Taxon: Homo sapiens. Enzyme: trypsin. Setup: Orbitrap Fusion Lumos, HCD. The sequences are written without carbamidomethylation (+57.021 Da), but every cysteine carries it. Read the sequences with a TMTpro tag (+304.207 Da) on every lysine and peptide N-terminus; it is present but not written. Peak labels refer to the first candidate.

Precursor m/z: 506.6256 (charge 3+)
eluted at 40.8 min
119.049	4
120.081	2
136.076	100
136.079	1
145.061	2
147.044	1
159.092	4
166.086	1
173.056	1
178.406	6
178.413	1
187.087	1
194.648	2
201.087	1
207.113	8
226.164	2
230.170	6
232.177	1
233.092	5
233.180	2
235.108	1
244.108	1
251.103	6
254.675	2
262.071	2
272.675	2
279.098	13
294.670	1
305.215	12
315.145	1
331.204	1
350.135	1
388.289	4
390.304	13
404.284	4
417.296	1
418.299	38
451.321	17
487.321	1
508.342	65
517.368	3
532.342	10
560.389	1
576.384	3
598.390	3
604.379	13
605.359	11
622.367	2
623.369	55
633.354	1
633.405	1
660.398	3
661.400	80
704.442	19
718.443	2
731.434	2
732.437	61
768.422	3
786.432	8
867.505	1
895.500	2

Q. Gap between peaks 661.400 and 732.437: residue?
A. Taking the difference yields 71.037, in agreement with alanine (A), residue mass 71.037.

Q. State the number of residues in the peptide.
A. A total of 8 residues.

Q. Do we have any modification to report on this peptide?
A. No, none.

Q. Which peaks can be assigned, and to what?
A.
451.321 y1
226.164 y1++
508.342 y2
254.675 y2++
623.369 y3
786.432 y4
418.299 b1
604.379 b2
661.400 b3
732.437 b4
895.500 b5
605.359 y3-H2O
768.422 y4-H2O
390.304 a1
576.384 a2
633.405 a3
704.442 a4
867.505 a5
145.061 internal-DG-CO
173.056 internal-DG
207.113 internal-AY-CO
235.108 internal-AY
244.108 internal-WG
251.103 internal-YD-CO
279.098 internal-YD
315.145 internal-WGA
350.135 internal-AYD
136.076 immonium Y
159.092 immonium W
305.215 intact tag

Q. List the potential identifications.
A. IWGAYDGK - firm

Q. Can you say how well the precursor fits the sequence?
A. Against the calculated m/z of 506.6251, the error is +1.0 ppm.

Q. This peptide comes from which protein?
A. WD repeat-containing protein 5B (WDR5B, Q86VZ2), residues 67 to 74; it is shared, with other genes numbering 1.

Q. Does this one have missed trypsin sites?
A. The peptide contains none.